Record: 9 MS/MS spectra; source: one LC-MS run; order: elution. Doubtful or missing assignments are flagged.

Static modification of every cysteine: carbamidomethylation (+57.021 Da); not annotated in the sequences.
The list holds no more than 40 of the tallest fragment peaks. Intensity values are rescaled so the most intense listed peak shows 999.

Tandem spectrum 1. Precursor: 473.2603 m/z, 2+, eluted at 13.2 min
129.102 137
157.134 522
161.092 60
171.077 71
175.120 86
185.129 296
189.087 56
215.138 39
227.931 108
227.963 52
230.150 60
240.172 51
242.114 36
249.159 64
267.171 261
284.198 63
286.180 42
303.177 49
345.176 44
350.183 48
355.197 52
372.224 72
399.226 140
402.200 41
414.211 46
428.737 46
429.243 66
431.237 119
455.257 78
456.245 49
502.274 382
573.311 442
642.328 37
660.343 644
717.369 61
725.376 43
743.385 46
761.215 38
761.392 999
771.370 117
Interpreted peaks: y1 +R (175.120); y2 +Q (303.177); y3 +Q (431.237); y4 +A (502.274); y5 +A (573.311); y6 +S (660.343); y7 +T (761.392); b2 +AL (185.129); b3 +T (286.180); y3-NH3 (414.211); y6-H2O (642.328); y7-H2O (743.385); y8-H2O(2+) (428.737); b4-H2O (355.197); a2 (157.134); int TS-CO (161.092); int TS-H2O (171.077); int TS (189.087); int LT (215.138)
Leading candidate: ALTSAAQQR
Reliability: 99%
Close rivals: none found

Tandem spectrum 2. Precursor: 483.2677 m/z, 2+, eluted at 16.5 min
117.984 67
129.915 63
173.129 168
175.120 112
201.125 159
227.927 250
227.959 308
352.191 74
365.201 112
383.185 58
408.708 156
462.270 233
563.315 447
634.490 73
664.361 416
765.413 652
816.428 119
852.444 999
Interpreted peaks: y1 +R (175.120); y4 +TSV (462.270); y5 +T (563.315); y6 +T (664.361); y7 +T (765.413); y8 +S (852.444); b2 +IS (201.125); a2 (173.129)
Leading candidate: ISTTTTSVR
Reliability: 99%
Close rivals: none found

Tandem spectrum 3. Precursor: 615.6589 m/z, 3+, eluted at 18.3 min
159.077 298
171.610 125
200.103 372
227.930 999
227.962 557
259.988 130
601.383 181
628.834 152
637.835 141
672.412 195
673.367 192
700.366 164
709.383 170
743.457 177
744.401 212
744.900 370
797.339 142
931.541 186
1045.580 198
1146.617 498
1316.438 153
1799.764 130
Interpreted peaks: y5 (601.383); y6 +A (672.412); y7 +A (743.457); y9 +ST (931.541); y10 +N (1045.580); y11 +T (1146.617); y12(2+) +Q (637.835); y13(2+) +A (673.367); y15(2+) +AA (744.401); b2 +SA (159.077); y12-H2O(2+) (628.834); y14-NH3(2+) (700.366); int AQ (200.103); y15(2+) isotope (744.900)
Leading candidate: SAAQAAAQTNSTAAGKQLR
Reliability: 99%
Close rivals: none found

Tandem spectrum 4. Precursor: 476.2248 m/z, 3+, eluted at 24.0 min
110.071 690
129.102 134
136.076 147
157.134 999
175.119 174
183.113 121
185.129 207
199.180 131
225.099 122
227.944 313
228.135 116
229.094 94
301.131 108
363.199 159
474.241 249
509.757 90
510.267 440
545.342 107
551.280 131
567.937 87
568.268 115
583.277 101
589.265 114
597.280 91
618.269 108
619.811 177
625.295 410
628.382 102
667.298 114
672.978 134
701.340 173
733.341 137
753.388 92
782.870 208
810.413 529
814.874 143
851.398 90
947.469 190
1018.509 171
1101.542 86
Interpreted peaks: y1 +R (175.119); y4 +EKL (545.342); y5-CH4SO (628.382); b10-NH3(2+) (618.269)
Leading candidate: M(+15.99)TDEEIM(+15.99)EKLR
Reliability: 60%
Close rivals: none found
Another precursor seems to contribute: ALLNNSHYYHM(+15.99)AHGKDFTSR (5+, m/z 476.43): b2 (185.129); y3 (363.199); y4 (510.267); y5 (625.295); y6 (753.388); y7 (810.413); y8 (947.469); y9 (1018.509)

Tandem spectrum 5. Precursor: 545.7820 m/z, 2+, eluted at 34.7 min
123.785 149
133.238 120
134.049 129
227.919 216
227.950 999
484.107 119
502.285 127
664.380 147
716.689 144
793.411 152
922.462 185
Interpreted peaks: y6 (664.380); y7 +E (793.411); y8 +E (922.462)
Leading candidate: APEELSFAAR
Reliability: 90%
Close rivals: none found

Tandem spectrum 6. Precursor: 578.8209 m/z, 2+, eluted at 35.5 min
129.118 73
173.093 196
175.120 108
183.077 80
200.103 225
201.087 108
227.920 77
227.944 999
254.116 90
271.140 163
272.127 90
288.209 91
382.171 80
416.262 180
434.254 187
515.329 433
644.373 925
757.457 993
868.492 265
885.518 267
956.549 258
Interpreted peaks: y1 +R (175.120); y2 +L (288.209); y3 +Q (416.262); y4 +V (515.329); y5 +E (644.373); y6 +L (757.457); y7 +Q (885.518); y8 +A (956.549); b2 +EA (201.087); b3 +A (272.127); y7-NH3 (868.492); y7-H2O(2+) (434.254); b2-H2O (183.077); b3-H2O (254.116); b4-H2O (382.171); a2 (173.093); int AQ (200.103); int AAQ (271.140)
Leading candidate: EAAQLEVQLR
Reliability: 99%
Close rivals: none found

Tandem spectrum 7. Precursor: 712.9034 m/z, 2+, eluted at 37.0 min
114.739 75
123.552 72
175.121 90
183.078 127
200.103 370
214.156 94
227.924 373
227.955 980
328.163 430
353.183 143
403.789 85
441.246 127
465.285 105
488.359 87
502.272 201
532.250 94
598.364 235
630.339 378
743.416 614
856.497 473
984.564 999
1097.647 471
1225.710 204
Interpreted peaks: y1 +R (175.121); y4 +NNV (502.272); y5 +Q (630.339); y6 +L (743.416); y7 +L (856.497); y8 +Q (984.564); y9 +I (1097.647); y10 +Q (1225.710); b2 +AQ (200.103); b3 +Q (328.163); b4 +I (441.246); b2-NH3 (183.078)
Leading candidate: AQQIQLLQNNVR
Reliability: 99%
Close rivals: none found

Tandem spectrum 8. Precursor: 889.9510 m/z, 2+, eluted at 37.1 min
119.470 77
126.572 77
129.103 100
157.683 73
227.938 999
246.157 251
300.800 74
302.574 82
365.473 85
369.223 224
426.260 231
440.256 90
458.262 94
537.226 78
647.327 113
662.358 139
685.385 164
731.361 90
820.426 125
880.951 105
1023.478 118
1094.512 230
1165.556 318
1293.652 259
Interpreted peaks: y2 +AR (246.157); y7 (731.361); y9 +YE (1023.478); y10 +A (1094.512); y11 +A (1165.556); y12 +K (1293.652); y12(2+) (647.327); b7 (685.385); prec-H2O(2+) (880.951)
Leading candidate: EVSGIKAAYEAELGDAR
Reliability: 90%
Close rivals: none found

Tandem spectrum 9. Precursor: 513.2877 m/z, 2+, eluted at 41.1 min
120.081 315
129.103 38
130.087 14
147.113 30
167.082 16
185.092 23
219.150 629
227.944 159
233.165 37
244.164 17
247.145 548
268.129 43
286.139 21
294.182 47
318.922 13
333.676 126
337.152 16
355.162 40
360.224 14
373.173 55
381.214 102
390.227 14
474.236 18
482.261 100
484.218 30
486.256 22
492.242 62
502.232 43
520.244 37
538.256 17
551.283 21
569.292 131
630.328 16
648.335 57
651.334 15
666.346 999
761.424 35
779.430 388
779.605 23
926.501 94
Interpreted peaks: y1 +K (147.113); y2 +F (294.182); y3 +S (381.214); y4 +T (482.261); y5 +S (569.292); y6 +P (666.346); y6(2+) (333.676); y7 +L (779.430); y8 +F (926.501); b2 +VF (247.145); y1-H2O (129.103); y1-NH3 (130.087); y5-H2O (551.283); y6-H2O (648.335); y7-H2O (761.424); a2 (219.150); int PS-H2O (167.082); int PS (185.092); int PST-H2O (268.129); int PST (286.139); int PSTS (373.173); int PSTSF (520.244); imm(F) (120.081)
Leading candidate: VFLPSTSFK
Reliability: 99%
Close rivals: none found

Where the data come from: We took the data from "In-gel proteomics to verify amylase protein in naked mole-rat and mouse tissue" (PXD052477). Species listed for the study: Mus musculus and Heterocephalus glaber. Experimental condition: extract: in-gel tryptic digest. The protease here was trypsin. Instrument = Orbitrap Exploris 480; fragmentation = HCD.